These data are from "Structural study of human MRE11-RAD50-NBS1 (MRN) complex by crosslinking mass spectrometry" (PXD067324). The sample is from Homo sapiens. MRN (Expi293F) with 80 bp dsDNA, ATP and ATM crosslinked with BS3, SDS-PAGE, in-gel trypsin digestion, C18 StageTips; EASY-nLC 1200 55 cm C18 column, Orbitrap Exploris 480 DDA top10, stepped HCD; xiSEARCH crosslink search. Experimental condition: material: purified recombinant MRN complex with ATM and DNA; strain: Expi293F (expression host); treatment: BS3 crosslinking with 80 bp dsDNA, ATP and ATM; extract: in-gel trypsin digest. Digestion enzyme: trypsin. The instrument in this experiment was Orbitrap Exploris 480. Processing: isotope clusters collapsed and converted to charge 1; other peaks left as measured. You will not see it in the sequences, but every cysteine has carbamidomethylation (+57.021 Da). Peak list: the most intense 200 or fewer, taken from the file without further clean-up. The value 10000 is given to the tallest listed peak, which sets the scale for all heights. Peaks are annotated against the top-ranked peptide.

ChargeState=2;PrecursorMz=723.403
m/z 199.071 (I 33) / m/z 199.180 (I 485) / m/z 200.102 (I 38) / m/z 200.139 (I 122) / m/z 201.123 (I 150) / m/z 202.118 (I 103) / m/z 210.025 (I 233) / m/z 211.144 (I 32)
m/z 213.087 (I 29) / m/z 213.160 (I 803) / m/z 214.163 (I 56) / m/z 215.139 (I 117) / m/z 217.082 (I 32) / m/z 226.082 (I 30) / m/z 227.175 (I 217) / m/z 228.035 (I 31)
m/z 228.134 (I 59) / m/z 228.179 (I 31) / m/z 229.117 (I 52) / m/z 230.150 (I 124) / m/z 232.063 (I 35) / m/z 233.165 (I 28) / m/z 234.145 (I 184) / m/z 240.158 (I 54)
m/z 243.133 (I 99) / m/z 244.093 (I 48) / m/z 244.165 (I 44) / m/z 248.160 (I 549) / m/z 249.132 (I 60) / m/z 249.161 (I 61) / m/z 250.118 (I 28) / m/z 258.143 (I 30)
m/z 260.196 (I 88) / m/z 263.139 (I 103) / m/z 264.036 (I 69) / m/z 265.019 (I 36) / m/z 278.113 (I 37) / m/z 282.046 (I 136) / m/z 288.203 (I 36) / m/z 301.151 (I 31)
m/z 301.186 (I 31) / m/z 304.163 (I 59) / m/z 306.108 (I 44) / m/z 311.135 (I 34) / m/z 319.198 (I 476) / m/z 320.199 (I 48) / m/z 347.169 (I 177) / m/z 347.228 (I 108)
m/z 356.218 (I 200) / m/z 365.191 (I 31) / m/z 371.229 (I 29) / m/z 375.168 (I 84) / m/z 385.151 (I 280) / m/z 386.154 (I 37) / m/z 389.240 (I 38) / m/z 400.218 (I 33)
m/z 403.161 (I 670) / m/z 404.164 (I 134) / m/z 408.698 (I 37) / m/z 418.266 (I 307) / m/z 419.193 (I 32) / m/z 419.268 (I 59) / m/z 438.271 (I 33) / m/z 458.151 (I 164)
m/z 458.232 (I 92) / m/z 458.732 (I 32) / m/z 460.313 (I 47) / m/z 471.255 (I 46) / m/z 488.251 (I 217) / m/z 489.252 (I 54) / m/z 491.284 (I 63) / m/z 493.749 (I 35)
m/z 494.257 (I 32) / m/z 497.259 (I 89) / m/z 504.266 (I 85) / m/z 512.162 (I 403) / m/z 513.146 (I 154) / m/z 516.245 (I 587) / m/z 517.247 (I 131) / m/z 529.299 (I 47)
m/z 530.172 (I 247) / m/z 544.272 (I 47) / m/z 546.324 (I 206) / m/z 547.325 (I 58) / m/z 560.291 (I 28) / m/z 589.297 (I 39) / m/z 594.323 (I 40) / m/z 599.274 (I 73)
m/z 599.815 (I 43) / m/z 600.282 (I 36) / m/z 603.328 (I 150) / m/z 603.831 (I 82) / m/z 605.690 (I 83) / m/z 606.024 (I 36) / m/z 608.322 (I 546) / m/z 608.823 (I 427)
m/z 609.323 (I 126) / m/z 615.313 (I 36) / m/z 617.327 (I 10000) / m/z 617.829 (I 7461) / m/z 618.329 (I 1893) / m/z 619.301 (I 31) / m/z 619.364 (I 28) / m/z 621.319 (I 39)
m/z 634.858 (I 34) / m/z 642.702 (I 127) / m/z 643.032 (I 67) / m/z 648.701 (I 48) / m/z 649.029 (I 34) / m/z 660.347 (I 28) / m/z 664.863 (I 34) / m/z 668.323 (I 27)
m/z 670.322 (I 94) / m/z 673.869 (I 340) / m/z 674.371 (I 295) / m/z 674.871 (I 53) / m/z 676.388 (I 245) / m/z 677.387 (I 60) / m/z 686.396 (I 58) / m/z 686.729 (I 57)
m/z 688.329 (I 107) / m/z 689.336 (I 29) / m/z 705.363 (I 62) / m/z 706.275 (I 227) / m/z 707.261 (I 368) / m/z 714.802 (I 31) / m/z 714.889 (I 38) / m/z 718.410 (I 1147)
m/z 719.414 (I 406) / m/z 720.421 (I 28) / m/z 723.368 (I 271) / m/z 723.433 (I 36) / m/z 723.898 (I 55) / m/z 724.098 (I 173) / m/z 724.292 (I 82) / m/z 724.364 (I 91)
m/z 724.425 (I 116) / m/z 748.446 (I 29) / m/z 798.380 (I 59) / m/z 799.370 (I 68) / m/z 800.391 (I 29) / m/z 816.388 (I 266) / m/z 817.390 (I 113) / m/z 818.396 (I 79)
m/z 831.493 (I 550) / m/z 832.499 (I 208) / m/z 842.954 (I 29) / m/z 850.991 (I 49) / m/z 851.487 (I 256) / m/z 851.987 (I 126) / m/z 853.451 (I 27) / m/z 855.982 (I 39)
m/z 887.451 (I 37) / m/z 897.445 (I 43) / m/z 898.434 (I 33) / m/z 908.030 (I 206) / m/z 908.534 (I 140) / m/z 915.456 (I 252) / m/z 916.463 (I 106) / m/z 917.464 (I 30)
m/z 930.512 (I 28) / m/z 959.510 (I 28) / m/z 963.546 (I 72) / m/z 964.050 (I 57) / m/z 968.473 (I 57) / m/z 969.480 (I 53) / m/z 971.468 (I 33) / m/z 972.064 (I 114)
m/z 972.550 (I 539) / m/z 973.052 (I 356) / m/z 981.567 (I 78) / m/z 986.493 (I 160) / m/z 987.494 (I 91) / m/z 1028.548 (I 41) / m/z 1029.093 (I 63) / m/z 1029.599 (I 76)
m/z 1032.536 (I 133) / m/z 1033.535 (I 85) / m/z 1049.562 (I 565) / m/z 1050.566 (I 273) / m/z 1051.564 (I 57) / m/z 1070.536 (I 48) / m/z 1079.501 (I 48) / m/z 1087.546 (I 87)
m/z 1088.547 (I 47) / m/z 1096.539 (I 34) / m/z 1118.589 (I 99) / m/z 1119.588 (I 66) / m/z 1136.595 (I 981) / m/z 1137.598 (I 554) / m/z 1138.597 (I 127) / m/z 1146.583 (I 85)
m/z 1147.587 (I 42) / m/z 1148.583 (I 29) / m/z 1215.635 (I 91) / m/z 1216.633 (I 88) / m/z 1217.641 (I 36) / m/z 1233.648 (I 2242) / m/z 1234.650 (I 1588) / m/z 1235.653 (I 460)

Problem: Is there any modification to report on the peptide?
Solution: Yes. Modification(s): dioxidation on W5.

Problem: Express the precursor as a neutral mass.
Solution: The expression (m/z − 1.00728) × 2 evaluates to 1444.791 Da.

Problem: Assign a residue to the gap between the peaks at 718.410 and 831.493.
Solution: The gap equals 113.083 and corresponds to leucine or isoleucine (L/I), which has a residue mass of 113.084.

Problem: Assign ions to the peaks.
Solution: 617.327 = y11++, 617.829 = y11++ iso1, 1233.648 = y11, 618.329 = y11++ iso2, 1234.650 = y11 iso1, 718.410 = y7, 1136.595 = y10, 213.160 = b2, 403.161 = int(PSW(diox)), 516.245 = int(LPSW(diox)), 1049.562 = y9, 1137.598 = y10 iso1, 831.493 = y8, 248.160 = y2, 608.322 = y11-H2O++, 319.198 = y3, 1235.653 = y11 iso2, 608.823 = y11-H2O++ iso1, 719.414 = y7 iso1, 673.869 = y12++, 418.266 = y4, 674.371 = y12++ iso1, 385.151 = int(PSW(diox)-H2O), 1050.566 = y9 iso1, 832.499 = y8 iso1, 546.324 = y5, 404.164 = int(PSW(diox)) iso1, 1032.536 = y9-NH3, 517.247 = int(LPSW(diox)) iso1, 1138.597 = y10 iso2, 609.323 = y11-H2O++ iso2, 230.150 = y2-H2O, 200.139 = int(QV-CO), 215.139 = int(LT), 688.329 = int(PSW(diox)LTA), 1118.589 = y10-H2O, 1215.635 = y11-H2O, 1216.633 = y11-H2O iso1, 1033.535 = y9-NH3 iso1, 1119.588 = y10-H2O iso1, 419.268 = y4 iso1, 228.134 = int(QV), 547.325 = y5 iso1, 1051.564 = y9 iso2, 214.163 = b2 iso1, 674.871 = y12++ iso2, 320.199 = y3 iso1, 529.299 = y5-NH3, 306.108 = int(SW(diox)), 1028.548 = b9, 714.889 = parent-NH3++, 200.102 = int(AQ), 386.154 = int(PSW(diox)-H2O) iso1, 278.113 = int(SW(diox)-CO), 1217.641 = y11-H2O iso2, 615.313 = b5, 664.863 = y12-H2O++, 400.218 = int(TAQV), 211.144 = int(LP), 419.193 = int(SW(diox)L), 301.186 = y3-H2O, 301.151 = int(TAQ), 689.336 = int(PSW(diox)LTA) iso1, 720.421 = y7 iso2, 560.291 = y10-NH3++

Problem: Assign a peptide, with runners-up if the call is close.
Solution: VLPSW(diox)LTAQVATK
Match confidence: 90%